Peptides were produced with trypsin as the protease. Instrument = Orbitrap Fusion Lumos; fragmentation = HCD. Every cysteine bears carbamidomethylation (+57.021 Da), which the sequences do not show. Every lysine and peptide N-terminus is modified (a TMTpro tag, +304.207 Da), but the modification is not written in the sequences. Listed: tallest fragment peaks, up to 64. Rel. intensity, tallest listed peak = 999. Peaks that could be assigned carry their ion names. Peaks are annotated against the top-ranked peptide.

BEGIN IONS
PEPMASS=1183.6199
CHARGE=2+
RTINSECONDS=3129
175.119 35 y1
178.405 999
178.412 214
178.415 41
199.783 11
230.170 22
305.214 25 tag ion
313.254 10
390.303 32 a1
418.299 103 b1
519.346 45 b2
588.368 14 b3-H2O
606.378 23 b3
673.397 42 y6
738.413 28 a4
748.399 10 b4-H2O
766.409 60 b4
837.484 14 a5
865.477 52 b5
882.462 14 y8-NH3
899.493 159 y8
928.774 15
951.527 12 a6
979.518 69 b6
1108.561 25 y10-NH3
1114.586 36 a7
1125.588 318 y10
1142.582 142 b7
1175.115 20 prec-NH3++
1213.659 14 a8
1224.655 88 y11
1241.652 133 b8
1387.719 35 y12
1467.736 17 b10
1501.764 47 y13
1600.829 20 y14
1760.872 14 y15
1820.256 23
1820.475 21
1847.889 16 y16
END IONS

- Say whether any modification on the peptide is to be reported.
  None to report.

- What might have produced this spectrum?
  - LTSCVNYVPEPENSALLR: firm

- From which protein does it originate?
  26S proteasome non-ATPase regulatory subunit 2 (PSMD2, Q13200), residues 233 to 250.